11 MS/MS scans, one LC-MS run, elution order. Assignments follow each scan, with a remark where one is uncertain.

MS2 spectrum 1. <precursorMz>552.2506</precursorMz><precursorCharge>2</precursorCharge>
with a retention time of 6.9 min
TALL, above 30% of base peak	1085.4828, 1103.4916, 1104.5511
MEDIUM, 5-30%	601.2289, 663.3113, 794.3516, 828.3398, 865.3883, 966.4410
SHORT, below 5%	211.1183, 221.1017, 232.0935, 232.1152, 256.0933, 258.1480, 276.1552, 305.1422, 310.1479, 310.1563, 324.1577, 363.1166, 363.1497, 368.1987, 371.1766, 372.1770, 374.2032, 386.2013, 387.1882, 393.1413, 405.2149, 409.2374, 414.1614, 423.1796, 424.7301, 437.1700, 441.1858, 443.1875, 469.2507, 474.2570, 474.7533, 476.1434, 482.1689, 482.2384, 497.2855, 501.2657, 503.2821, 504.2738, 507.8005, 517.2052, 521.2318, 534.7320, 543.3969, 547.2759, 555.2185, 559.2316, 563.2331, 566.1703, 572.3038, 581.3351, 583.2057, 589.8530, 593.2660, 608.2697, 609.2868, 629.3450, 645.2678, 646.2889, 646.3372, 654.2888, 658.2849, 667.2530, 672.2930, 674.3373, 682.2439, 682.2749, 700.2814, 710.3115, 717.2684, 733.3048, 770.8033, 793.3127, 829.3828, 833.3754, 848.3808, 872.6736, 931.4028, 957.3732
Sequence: HTAMC[Carbamidomethyl]VQEK [0.99]
Modifications: carbamidomethylation on C5
Mass error: -3.0 ppm
Measured neutral mass: 1102.487 Da
Order taken from the database: none
Annotation: a2 (211.1183); b4++ (221.1017); y2-H2O (258.1480); y2 (276.1552); b3 (310.1479); internal-AMC[Carbamidomethyl] (363.1166); y3-H2O (386.2013); y3-NH3 (387.1882); b4-H2O (423.1796); b4 (441.1858); y4 (503.2821); internal-C[Carbamidomethyl]VQE (517.2052); b5-H2O (583.2057); b5 (601.2289); y5-NH3 (646.2889); y5 (663.3113); a6 (672.2930); b6-H2O (682.2749); b6 (700.2814); y6 (794.3516); b7 (828.3398); y7-NH3 (848.3808); y7 (865.3883); b8 (957.3732); y8 (966.4410); prec (1103.4916)

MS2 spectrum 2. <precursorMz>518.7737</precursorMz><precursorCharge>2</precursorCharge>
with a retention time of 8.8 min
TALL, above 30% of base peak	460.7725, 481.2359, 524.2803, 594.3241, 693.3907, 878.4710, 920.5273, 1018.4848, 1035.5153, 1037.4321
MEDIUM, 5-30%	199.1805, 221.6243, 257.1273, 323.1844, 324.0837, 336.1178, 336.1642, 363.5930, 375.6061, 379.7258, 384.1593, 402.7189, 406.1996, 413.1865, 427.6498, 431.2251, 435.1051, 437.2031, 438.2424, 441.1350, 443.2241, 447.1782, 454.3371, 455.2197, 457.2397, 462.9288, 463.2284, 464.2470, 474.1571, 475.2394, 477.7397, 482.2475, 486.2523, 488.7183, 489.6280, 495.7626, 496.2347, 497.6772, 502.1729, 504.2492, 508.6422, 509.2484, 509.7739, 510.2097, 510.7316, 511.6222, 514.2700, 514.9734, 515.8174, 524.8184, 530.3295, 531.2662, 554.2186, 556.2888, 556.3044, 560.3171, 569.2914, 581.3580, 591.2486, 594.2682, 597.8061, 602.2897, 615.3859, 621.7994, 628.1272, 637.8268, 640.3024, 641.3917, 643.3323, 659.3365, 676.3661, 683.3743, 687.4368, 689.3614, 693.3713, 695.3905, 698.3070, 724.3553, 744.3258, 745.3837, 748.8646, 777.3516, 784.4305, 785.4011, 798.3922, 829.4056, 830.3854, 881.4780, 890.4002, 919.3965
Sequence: ASGQVIYGNK [0.90]
Modifications: none
Mass error: -2.0 ppm
Measured neutral mass: 1035.533 Da
Order taken from the database: A1-S2, G3-Q4, Y7-K10
Annotation: y7-NH3++ (402.7189); y8-NH3++ (431.2251); b5 (443.2241); y4-H2O (463.2284); y4 (481.2359); prec-H2O++ (509.7739); b6 (556.3044); y5 (594.3241); y6-NH3 (676.3661); y6 (693.3907); y8 (878.4710)

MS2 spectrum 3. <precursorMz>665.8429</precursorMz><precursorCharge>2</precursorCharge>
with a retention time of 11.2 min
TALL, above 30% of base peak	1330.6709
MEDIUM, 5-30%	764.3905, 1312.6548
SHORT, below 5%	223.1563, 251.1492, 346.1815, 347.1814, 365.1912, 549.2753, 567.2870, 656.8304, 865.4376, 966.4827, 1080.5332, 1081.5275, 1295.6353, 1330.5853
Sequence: HLNTTPITYDR [0.90]
Modifications: none
Mass error: +2.7 ppm
Measured neutral mass: 1329.671 Da
Order taken from the database: H1-L2, P6-R11
Annotation: a2 (223.1563); b2 (251.1492); b3-H2O (347.1814); b3 (365.1912); b5-H2O (549.2753); b5 (567.2870); prec-H2O++ (656.8304); y6 (764.3905); y7 (865.4376); y8 (966.4827); y9 (1080.5332); y9 M+1 (1081.5275); prec (1330.6709)

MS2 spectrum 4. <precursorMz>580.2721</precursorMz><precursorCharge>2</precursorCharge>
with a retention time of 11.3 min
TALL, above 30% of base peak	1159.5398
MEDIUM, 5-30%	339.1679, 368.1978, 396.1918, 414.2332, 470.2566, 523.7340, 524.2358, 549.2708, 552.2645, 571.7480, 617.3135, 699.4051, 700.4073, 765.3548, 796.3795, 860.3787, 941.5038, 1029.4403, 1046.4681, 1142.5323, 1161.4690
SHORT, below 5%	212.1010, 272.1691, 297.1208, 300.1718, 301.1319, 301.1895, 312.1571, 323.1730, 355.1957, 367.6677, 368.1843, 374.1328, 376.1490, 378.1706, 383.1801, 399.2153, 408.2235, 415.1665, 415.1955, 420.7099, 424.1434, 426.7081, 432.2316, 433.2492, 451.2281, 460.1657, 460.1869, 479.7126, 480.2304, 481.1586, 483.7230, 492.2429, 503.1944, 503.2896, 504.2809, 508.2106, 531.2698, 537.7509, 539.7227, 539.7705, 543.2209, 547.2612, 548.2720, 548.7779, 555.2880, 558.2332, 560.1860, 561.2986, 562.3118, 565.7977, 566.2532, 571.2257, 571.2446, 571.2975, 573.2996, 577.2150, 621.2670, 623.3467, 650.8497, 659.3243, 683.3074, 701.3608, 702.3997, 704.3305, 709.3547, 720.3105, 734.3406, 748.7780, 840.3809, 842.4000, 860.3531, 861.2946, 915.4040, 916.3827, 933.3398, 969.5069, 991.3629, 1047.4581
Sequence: IWDQM[Oxidation]PEPK [0.90]
Modifications: oxidation on M5
Mass error: -7.2 ppm
Measured neutral mass: 1158.530 Da
Order taken from the database: Q4-M5, P6-E7, P8-K9
Annotation: b2 (300.1718); y3-H2O (355.1957); b3 (415.1955); y4 (470.2566); y8++ (523.7340); prec-CH4SO++ (548.2720); y7-CH4SO (796.3795); y7 (860.3787); b7 (916.3827); y8-NH3 (1029.4403); y8 (1046.4681); prec (1159.5398)

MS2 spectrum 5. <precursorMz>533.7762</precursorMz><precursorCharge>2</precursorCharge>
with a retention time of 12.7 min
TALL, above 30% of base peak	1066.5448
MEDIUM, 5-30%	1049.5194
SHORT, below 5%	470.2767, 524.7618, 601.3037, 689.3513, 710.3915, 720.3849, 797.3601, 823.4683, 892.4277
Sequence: RLAEMFSGR [0.90]
Modifications: none
Mass error: -1.0 ppm
Measured neutral mass: 1065.538 Da
Order taken from the database: R1-L2, A3-E4, F6-G8
Annotation: b4 (470.2767); prec-H2O++ (524.7618); b5 (601.3037); y7 (797.3601); b8 (892.4277); prec (1066.5448)

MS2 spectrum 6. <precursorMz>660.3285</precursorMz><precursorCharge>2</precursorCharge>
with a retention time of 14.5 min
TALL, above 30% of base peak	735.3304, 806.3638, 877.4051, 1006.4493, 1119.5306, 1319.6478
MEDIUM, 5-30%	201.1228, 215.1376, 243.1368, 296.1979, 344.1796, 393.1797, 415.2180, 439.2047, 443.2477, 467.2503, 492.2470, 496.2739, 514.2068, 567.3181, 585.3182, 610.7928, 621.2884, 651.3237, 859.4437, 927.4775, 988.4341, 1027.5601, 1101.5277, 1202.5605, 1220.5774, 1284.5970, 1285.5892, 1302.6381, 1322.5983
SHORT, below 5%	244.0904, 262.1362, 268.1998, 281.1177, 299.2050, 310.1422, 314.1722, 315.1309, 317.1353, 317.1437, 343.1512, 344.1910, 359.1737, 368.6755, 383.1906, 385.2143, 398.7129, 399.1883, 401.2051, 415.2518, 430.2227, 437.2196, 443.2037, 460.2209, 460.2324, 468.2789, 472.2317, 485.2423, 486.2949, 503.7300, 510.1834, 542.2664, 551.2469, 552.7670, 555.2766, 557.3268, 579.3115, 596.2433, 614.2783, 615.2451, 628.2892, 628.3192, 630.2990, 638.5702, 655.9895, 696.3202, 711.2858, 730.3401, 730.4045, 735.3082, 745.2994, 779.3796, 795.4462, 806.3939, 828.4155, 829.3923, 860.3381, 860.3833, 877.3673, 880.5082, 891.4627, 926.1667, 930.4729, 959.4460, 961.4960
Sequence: VTIEAANEVMDK [0.99]
Modifications: none
Mass error: -1.1 ppm
Measured neutral mass: 1318.642 Da
Order taken from the database: D11-K12
Annotation: b2 (201.1228); internal-TI (215.1376); internal-NE (244.0904); y2 (262.1362); b3-H2O (296.1979); internal-IEA (314.1722); internal-ANE (315.1309); internal-TIE (344.1796); y3 (393.1797); internal-TIEA (415.2180); a4 (415.2518); y8++ (439.2047); b4 (443.2477); y4 (492.2470); b5-H2O (496.2739); y9++ (503.7300); a6 (557.3268); b6-H2O (567.3181); b6 (585.3182); y11++ (610.7928); y5 (621.2884); prec-H2O++ (651.3237); y6 (735.3304); y7 (806.3638); b8 (828.4155); y8-NH3 (860.3833); y8 (877.4051); b9 (927.4775); y9-H2O (988.4341); y9 (1006.4493); y10-H2O (1101.5277); y10 (1119.5306); y11-H2O (1202.5605); y11 (1220.5774); prec (1319.6478)

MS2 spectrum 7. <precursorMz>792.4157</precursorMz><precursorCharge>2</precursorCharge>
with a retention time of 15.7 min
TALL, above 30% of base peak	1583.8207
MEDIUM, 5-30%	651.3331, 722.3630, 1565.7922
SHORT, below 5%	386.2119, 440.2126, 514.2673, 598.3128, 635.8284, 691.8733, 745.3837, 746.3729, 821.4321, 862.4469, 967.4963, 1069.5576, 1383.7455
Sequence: SNISLTFVAHQPNR [0.99]
Modifications: none
Mass error: -3.0 ppm
Measured neutral mass: 1582.817 Da
Order taken from the database: S1-N2, I3-L5, T6-F7, P12-R14
Annotation: y3 (386.2119); y4 (514.2673); b6-H2O (598.3128); y5 (651.3331); y12++ (691.8733); y6 (722.3630); b7-H2O (745.3837); b7-NH3 (746.3729); y7 (821.4321); b8 (862.4469); y9 (1069.5576); prec (1583.8207)

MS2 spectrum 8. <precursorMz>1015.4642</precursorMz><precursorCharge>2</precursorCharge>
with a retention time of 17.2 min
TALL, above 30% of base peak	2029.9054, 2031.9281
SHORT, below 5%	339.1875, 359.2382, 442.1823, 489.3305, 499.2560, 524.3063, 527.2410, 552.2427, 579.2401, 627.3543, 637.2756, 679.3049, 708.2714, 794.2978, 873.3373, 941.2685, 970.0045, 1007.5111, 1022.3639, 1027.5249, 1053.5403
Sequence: MFYHEYSLTAC[Carbamidomethyl]GPLNAR [0.90]
Modifications: carbamidomethylation on C11
Mass error: -2.3 ppm
Measured neutral mass: 2028.914 Da
Order taken from the database: M1-Y3, Y6-C11, G12-R17
Annotation: b3 (442.1823); b4 (579.2401); y6 (627.3543); b5 (708.2714)

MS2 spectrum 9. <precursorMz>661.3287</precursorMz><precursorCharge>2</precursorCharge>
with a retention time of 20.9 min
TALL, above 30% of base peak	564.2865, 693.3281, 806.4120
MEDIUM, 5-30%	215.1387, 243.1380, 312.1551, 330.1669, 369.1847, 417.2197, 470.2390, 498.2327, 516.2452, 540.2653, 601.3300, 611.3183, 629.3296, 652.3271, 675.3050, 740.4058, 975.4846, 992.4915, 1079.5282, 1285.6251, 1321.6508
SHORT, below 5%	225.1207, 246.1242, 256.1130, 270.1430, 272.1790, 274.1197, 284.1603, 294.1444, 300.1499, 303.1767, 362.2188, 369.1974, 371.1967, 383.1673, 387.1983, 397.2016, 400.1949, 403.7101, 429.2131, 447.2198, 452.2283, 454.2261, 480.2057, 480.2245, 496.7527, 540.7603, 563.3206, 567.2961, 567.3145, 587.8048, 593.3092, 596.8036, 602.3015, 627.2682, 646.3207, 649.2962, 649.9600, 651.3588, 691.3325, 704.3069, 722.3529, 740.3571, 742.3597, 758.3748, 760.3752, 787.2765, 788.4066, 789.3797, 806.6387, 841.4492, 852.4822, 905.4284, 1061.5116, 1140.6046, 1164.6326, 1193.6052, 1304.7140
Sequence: ELSWLEFNQR [0.99]
Modifications: none
Mass error: -2.6 ppm
Measured neutral mass: 1320.643 Da
Order taken from the database: Q9-R10
Annotation: a2 (215.1387); b2-H2O (225.1207); b2 (243.1380); internal-SW-CO (246.1242); internal-SW (274.1197); y2 (303.1767); b3-H2O (312.1551); b3 (330.1669); internal-LSW (387.1983); y3-NH3 (400.1949); y6++ (403.7101); y3 (417.2197); internal-WLE (429.2131); y7++ (496.7527); b4-H2O (498.2327); b4 (516.2452); y8++ (540.2653); y4 (564.2865); y9-H2O++ (587.8048); y9++ (596.8036); a5 (601.3300); b5-H2O (611.3183); b5 (629.3296); prec-H2O++ (652.3271); y5 (693.3281); b6-H2O (740.3571); b6 (758.3748); y6-H2O (788.4066); y6-NH3 (789.3797); y6 (806.4120); b7 (905.4284); y7 (992.4915); y8-H2O (1061.5116); y8 (1079.5282); prec (1321.6508)

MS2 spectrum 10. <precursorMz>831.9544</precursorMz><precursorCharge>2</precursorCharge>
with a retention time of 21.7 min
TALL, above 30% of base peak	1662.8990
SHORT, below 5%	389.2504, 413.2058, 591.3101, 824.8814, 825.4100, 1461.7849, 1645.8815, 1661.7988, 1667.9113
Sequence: KGIYELLDINDTLR [0.60]
Measured neutral mass: 1661.894 Da
Annotation: y3 (389.2504); b5 (591.3101); prec (1662.8990)

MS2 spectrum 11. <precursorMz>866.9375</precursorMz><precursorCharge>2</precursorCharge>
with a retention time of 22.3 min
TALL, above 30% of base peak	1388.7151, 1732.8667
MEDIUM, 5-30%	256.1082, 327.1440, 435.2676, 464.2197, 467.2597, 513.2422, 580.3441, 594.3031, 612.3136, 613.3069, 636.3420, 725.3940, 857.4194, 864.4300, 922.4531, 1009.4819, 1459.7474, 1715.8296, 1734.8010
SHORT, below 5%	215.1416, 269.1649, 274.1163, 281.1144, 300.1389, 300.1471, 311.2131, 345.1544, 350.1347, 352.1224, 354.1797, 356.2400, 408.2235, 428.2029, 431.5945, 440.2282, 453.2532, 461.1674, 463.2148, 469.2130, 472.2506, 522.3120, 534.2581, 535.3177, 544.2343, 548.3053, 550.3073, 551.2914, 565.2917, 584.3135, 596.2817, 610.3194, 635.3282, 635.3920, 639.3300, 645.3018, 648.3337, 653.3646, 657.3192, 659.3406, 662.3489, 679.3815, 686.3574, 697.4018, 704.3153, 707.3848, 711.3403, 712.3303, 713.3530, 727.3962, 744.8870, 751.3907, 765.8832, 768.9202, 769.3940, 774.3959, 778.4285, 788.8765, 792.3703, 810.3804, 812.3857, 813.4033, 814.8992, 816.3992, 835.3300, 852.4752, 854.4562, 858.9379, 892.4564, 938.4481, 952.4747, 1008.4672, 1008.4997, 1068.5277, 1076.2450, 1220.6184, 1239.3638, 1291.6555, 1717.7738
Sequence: WSAPAVLAQM[Oxidation]DTLWK [0.98]
Modifications: oxidation on M10
Mass error: -2.9 ppm
Measured neutral mass: 1731.860 Da
Order taken from the database: W1-S2, A8-M10, D11-K15
Annotation: b2-H2O (256.1082); b2 (274.1163); b3-H2O (327.1440); b3 (345.1544); b5 (513.2422); internal-PAVLAQ (580.3441); a6 (584.3135); b6-H2O (594.3031); b6 (612.3136); y5 (662.3489); y12-NH3++ (686.3574); a7 (697.4018); b7-H2O (707.3848); b7 (725.3940); b8-H2O (778.4285); y8 (1008.4672); y10 (1220.6184); y11 (1291.6555); y12 (1388.7151); y13 (1459.7474); prec (1732.8667)

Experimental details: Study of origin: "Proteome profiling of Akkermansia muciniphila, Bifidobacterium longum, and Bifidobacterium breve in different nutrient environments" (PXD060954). Material from Akkermansia muciniphila ATCC BAA-835 was analysed. Conditions of this sample: strain: ATCC BAA-835; treatment: monoculture; medium: BHI base medium; material: cell pellet; time: 24 h. Digestion enzyme: trypsin. Data acquired on timsTOF Pro.